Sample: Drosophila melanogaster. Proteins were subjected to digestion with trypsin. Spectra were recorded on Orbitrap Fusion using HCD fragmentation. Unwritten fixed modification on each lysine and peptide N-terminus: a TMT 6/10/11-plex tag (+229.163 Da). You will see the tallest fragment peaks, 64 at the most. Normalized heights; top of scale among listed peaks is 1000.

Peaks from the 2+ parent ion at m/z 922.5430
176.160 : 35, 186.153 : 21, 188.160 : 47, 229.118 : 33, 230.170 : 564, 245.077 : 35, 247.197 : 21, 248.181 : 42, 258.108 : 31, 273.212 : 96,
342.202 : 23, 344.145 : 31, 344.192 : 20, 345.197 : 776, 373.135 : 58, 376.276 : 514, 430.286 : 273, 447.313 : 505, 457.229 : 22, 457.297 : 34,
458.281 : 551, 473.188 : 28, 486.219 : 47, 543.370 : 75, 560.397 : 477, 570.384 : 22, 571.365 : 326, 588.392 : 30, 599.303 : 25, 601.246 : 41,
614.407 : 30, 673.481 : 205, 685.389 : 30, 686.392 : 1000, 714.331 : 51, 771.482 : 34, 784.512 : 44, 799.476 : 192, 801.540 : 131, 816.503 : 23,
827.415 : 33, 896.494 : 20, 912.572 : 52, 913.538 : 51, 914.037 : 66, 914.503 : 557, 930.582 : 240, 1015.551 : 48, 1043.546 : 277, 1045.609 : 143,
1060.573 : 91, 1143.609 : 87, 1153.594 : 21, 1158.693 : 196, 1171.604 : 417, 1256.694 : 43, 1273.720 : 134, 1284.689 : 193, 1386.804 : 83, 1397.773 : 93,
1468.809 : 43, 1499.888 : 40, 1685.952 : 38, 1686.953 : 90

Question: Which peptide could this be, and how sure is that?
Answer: DIIDLDEQILAK
Probability correct: 99%

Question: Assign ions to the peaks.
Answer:
| m/z | ion |
|---|---|
| 229.118 | internal ID |
| 230.170 | whole tag |
| 245.077 | internal DE |
| 258.108 | internal EQ |
| 342.202 | internal IID |
| 344.145 | internal DLD |
| 345.197 | b1 |
| 373.135 | internal DEQ |
| 376.276 | y1 |
| 430.286 | a2 |
| 447.313 | y2 |
| 457.229 | internal IDLD |
| 458.281 | b2 |
| 473.188 | internal DLDE |
| 486.219 | internal LDEQ |
| 543.370 | a3 |
| 560.397 | y3 |
| 571.365 | b3 |
| 673.481 | y4 |
| 685.389 | y10-NH3++ |
| 686.392 | b4 |
| 771.482 | a5 |
| 784.512 | y5-NH3 |
| 799.476 | b5 |
| 801.540 | y5 |
| 896.494 | b6-H2O |
| 912.572 | y6-H2O |
| 913.538 | parent-H2O++ |
| 914.037 | parent-NH3++ |
| 914.503 | b6 |
| 930.582 | y6 |
| 1015.551 | a7 |
| 1043.546 | b7 |
| 1045.609 | y7 |
| 1143.609 | a8 |
| 1153.594 | b8-H2O |
| 1158.693 | y8 |
| 1171.604 | b8 |
| 1256.694 | y9-NH3 |
| 1273.720 | y9 |
| 1284.689 | b9 |
| 1386.804 | y10 |
| 1397.773 | b10 |
| 1468.809 | b11 |
| 1499.888 | y11 |

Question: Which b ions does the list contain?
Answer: b1, b2, b3, b4, b5, b6, b7, b8, b9, b10 and b11.

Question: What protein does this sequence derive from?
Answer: TEP1-F (Tep4, M9PDR0), residues 1083 to 1094; number of other genes with the same peptide: 1.